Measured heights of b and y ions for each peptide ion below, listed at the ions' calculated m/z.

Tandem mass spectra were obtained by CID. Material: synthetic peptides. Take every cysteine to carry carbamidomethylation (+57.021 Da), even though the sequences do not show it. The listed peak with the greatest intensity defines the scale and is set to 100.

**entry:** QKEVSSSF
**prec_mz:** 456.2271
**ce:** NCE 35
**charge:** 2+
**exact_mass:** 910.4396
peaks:
m/z 166.086: 73 "y1"
m/z 253.118: 46 "y2"
m/z 257.161: 3 "b2"
m/z 330.172: 2 "b6++"
m/z 340.150: 23 "y3"
m/z 373.688: 30 "b7++"
m/z 386.203: 10 "b3"
m/z 392.198: 5 "y7++"
m/z 427.182: 100 "y4"
m/z 485.272: 31 "b4"
m/z 526.251: 10 "y5"
m/z 572.304: 9 "b5"
m/z 655.293: 25 "y6"
m/z 659.336: 12 "b6"
m/z 746.368: 28 "b7"
m/z 783.388: 2 "y7"

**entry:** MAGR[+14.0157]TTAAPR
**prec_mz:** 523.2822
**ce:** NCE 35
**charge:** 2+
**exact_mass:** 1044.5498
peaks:
m/z 175.119: 23 "y1"
m/z 203.085: 6 "b2"
m/z 258.150: 2 "y5++"
m/z 260.106: 15 "b3"
m/z 272.172: 25 "y2"
m/z 316.663: 2 "b6++"
m/z 343.209: 11 "y3"
m/z 414.246: 20 "y4"
m/z 422.243: 6 "y8++"
m/z 430.223: 15 "b4"
m/z 457.762: 9 "y9++"
m/z 531.271: 5 "b5"
m/z 616.341: 66 "y6"
m/z 632.318: 2 "b6"
m/z 703.356: 12 "b7"
m/z 774.393: 100 "b8"
m/z 786.458: 12 "y7"
m/z 843.480: 1 "y8"
m/z 871.445: 16 "b9"
m/z 914.517: 3 "y9"

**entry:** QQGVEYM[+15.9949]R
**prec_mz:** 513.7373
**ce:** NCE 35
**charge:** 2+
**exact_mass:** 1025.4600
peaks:
m/z 322.154: 7 "y2"
m/z 485.218: 41 "y3"
m/z 614.260: 100 "y4"
m/z 770.350: 19 "y6"

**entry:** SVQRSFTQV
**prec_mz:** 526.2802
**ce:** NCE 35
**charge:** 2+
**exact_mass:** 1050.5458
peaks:
m/z 187.108: 6 "b2"
m/z 246.145: 19 "y2"
m/z 315.166: 2 "b3"
m/z 347.193: 42 "y3"
m/z 353.188: 2 "b6++"
m/z 369.201: 1 "y6++"
m/z 403.711: 10 "b7++"
m/z 433.230: 27 "y7++"
m/z 467.741: 100 "b8++"
m/z 471.267: 22 "b4"
m/z 482.764: 3 "y8++"
m/z 494.261: 22 "y4"
m/z 558.299: 14 "b5"
m/z 581.293: 9 "y5"
m/z 705.368: 89 "b6"
m/z 737.394: 8 "y6"
m/z 806.416: 54 "b7"
m/z 865.453: 26 "y7"
m/z 934.474: 12 "b8"

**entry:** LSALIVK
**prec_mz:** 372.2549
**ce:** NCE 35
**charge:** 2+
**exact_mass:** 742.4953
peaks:
m/z 147.113: 4 "y1"
m/z 201.123: 36 "b2"
m/z 246.181: 6 "y2"
m/z 272.160: 3 "b3"
m/z 359.265: 7 "y3"
m/z 385.245: 3 "b4"
m/z 472.349: 10 "y4"
m/z 498.329: 3 "b5"
m/z 543.386: 100 "y5"
m/z 597.397: 4 "b6"
m/z 630.419: 59 "y6"

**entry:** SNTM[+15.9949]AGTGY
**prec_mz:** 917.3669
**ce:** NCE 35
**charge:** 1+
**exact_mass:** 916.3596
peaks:
m/z 303.130: 6 "b3"
m/z 340.150: 4 "y3"
m/z 397.172: 4 "y4"
m/z 450.165: 53 "b4"
m/z 468.209: 26 "y5"
m/z 521.202: 57 "b5"
m/z 578.224: 43 "b6"
m/z 615.244: 87 "y6"
m/z 679.272: 98 "b7"
m/z 716.292: 100 "y7"
m/z 736.293: 62 "b8"
m/z 830.335: 4 "y8"

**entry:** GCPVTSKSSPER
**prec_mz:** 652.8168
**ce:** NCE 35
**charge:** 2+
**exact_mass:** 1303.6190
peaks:
m/z 218.059: 2 "b2"
m/z 401.214: 5 "y3"
m/z 414.181: 4 "b4"
m/z 446.230: 3 "y8++"
m/z 488.246: 7 "y4"
m/z 495.764: 1 "y9++"
m/z 501.240: 1 "b10++"
m/z 515.228: 2 "b5"
m/z 544.291: 100 "y10++"
m/z 575.278: 18 "y5"
m/z 602.260: 2 "b6"
m/z 624.306: 2 "y11++"
m/z 703.373: 7 "y6"
m/z 730.355: 2 "b7"
m/z 790.405: 15 "y7"
m/z 817.387: 3 "b8"
m/z 891.453: 22 "y8"
m/z 904.419: 2 "b9"
m/z 990.521: 3 "y9"
m/z 1087.574: 27 "y10"
m/z 1130.515: 3 "b11"